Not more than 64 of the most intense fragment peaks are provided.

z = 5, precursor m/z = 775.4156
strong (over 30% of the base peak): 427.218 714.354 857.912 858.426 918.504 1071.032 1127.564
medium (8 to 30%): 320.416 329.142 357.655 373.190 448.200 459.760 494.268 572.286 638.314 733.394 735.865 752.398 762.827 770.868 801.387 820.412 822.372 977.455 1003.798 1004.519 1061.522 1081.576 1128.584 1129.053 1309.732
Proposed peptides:
1. RDLPEHM[Oxidation]AALAEHNIPTIDLLVVNLYPFQQTVAK	0.60
Assigned peaks:
373.190  PFQ internal
427.218  PTID internal
448.200  b7++
459.760  y8++
572.286  b15+++
638.314  b17+++
714.354  b19+++
801.387  b14++
857.912  b15++
918.504  y8
1004.519  b18-H2O++
1071.032  b19++
1081.576  y9
1127.564  b20++

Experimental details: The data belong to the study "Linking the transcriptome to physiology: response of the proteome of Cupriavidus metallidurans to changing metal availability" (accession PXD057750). Sample from Cupriavidus metallidurans CH34. Sample details: medium: Tris-buffered mineral salt medium with sodium gluconate. Digestion was done with trypsin. Instrument: Orbitrap Exploris 480 (fragmentation by HCD).